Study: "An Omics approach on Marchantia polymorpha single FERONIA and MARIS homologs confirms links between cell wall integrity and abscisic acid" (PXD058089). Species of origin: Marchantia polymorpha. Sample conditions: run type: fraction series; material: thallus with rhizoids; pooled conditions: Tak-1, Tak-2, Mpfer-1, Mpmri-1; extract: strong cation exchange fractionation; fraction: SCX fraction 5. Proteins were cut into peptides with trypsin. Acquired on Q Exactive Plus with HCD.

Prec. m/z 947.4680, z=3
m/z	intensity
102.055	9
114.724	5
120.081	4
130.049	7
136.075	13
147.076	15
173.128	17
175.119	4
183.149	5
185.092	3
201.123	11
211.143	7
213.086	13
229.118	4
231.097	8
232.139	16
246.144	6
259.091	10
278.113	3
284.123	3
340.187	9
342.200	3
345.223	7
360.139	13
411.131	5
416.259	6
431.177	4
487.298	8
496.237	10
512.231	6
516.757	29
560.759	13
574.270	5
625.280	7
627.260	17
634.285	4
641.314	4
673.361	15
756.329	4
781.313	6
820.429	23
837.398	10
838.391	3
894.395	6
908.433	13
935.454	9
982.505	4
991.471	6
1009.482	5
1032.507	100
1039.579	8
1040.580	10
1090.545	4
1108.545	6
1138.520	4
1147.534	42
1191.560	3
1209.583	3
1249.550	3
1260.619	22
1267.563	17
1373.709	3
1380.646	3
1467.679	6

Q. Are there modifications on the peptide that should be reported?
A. The answer is no.

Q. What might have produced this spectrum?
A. TVPLEGDDPLATEEILDPDFGEAAIGR
Assignment confidence: 99%

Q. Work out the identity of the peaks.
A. imm E 102.055, imm F 120.081, a2 173.128, y1 175.119, internal PL-28 183.149, internal DP-28 185.092, b2 201.123, internal PL 211.143, internal DP 213.086, internal LD 229.118, internal TE 231.097, y2 232.139, internal EE 259.091, internal PLE 340.187, internal ILD 342.200, y3 345.223, internal TEE 360.139, y4 416.259, internal ATEE 431.177, y5 487.298, internal PLEGD 512.231, y10^2 516.757, y11^2 574.270, internal PLEGDD 627.260, internal PLATEE 641.314, y7 673.361, y8 820.429, y9 935.454, y10 1032.507, b11-18 1090.545, b11 1108.545, y11 1147.534, y12 1260.619, y13 1373.709, b14 1467.679

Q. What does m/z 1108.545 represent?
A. The ion observed at m/z 1108.545 is b11. It represents the first 11 residues (TVPLEGDDPLA), charge 1+.